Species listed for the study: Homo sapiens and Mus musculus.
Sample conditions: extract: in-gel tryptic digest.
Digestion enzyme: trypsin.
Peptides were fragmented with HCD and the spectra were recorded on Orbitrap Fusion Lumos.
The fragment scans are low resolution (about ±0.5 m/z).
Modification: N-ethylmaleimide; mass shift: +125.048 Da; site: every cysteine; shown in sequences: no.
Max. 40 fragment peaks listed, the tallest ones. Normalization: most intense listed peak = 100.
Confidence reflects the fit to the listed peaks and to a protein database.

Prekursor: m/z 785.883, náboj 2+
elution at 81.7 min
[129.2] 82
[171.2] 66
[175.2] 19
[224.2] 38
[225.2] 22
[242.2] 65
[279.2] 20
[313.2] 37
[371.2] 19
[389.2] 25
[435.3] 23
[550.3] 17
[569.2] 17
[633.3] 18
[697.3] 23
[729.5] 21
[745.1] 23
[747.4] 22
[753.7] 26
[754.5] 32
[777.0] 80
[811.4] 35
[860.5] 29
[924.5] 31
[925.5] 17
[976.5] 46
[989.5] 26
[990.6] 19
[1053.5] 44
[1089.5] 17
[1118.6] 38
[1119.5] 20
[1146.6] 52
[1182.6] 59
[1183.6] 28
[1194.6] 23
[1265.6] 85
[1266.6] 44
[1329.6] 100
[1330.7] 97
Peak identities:
y1 +R	175.2
y3 +LF	435.3
y4 +D	550.3
y5 +M(+15.99)	697.3
y6 +N	811.4
y7 +L	924.5
y8 +E	1053.5
y9 +E	1182.6
y10 +F	1329.6
y11^2+ +K	729.5
b2 +(+42.01)-AK	242.2
b3 +F	389.2
b9^2+	569.2
b2-H2O	224.2
b3-H2O	371.2
b9-H2O	1118.6
precursor-H2O^2+	777.0
y7 M+1	925.5
y9 M+1	1183.6
y10 M+1	1330.7
Potential peptides:
1) (+42.01)-AKFEELNM(+15.99)DLFR (confidence 80%)
Observed mass: 1569.751 Da